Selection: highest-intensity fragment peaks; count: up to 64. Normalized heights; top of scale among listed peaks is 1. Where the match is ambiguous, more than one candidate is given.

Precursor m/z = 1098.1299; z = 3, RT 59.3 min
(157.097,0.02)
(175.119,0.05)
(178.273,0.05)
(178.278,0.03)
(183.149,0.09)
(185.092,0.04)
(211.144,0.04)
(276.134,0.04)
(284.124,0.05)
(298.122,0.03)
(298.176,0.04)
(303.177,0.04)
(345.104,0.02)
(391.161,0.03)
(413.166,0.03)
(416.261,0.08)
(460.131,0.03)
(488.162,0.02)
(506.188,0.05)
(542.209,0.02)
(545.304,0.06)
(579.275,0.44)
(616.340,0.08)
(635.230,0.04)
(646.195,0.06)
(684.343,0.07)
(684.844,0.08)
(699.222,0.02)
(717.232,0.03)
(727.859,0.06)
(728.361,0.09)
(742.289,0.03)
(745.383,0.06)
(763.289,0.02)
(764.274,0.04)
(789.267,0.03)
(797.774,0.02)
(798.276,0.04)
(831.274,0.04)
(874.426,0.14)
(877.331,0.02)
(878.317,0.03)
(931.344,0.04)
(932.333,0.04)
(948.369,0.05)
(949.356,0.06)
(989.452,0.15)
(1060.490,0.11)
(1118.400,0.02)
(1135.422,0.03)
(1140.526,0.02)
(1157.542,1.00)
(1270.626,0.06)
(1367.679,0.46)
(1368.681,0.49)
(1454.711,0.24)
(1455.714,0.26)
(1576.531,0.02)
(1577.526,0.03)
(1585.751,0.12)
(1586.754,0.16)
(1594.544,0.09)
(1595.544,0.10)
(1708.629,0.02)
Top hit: FQDDEQN(+0.98)AGEDDNDIMSPLPADEEAELQR
Conf.: 55%
Alternatives: FQDDEQ(+0.98)NAGEDDNDIMSPLPADEEAELQR, 40%
Neutral mass: 3291.368 Da
Fragment assignments (first sequence): y1 (175.119), y2 (303.177), y3 (416.261), y4 (545.304), y5 (616.340), y6 (745.383), y7 (874.426), y8 (989.452), y9 (1060.490), y10 (1157.542), y10 2+ (579.275), y11 (1270.626), y12 (1367.679), y12 2+ (684.343), y13 (1454.711), y13 2+ (727.859), y14 (1585.751), b2 (276.134), b3 (391.161), b4 (506.188), b5 (635.230), b6 (763.289), b7 (878.317), b8 (949.356), b10 (1135.422), b14 (1594.544), y6-NH3 (728.361), y10-NH3 (1140.526), b8-H2O (931.344), b8-NH3 (932.333), b10-NH3 (1118.400), b14-H2O (1576.531), b14-NH3 (1577.526), internal SP-CO (157.097), internal PL-CO (183.149), internal SP (185.092), internal PL (211.144), internal PAD (284.124), internal SPL (298.176), internal DDN (345.104), internal PADE (413.166), internal DDND (460.131), internal QDDE (488.162), internal PADEE (542.209), y12 2+ 13C (684.844), y12 13C (1368.681), y13 13C (1455.714), y14 13C (1586.754), b14 13C (1595.544)

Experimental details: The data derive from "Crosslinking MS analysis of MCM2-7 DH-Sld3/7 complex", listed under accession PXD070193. Origin (species): Saccharomyces cerevisiae. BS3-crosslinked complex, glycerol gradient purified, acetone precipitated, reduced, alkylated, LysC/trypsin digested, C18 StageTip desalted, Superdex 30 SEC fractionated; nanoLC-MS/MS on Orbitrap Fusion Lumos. Digestion protease: trypsin. Data were collected on Orbitrap Fusion Lumos.